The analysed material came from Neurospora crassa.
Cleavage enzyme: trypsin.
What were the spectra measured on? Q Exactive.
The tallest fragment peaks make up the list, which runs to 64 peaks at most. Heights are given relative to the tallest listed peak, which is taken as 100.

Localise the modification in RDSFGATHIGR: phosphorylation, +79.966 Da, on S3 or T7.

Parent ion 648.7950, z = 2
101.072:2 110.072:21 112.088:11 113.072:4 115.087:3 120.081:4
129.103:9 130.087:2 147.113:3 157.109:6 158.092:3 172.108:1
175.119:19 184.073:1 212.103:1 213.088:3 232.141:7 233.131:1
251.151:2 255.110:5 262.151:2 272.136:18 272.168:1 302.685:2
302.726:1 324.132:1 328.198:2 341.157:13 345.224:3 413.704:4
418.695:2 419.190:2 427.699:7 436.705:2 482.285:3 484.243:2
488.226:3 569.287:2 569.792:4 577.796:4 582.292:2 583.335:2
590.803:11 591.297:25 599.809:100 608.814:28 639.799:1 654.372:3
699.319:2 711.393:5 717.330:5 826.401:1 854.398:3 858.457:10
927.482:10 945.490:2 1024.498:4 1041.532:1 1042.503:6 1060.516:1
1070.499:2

S3, not T7, is consistent with y6 at 654.372, y7 at 711.393 and y8 at 858.457. Site: S3. Peptide: RDS[+79.9663]FGATHIGR.

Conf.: 0.99
Interpreted peaks: {"110.07": "immonium H", "112.09": "immonium R-NH3", "120.08": "immonium F", "157.11": "y1-H2O", "158.09": "y1-NH3", "175.12": "y1", "232.14": "y2", "251.15": "internal HI", "255.11": "b2-NH3", "272.14": "b2", "328.20": "y3-NH3", "341.16": "b3-H3PO4", "345.22": "y3", "427.70": "b8-H3PO4^2+", "482.29": "y4", "484.24": "b9-H3PO4^2+", "488.23": "b4-H3PO4", "583.34": "y5", "599.81": "prec-H3PO4^2+", "639.80": "prec-H2O^2+", "654.37": "y6", "711.39": "y7", "717.33": "b7-H3PO4", "854.40": "b8-H3PO4", "858.46": "y8", "927.48": "y9-H3PO4", "1024.50": "b10-H3PO4", "1042.50": "y10-H3PO4"}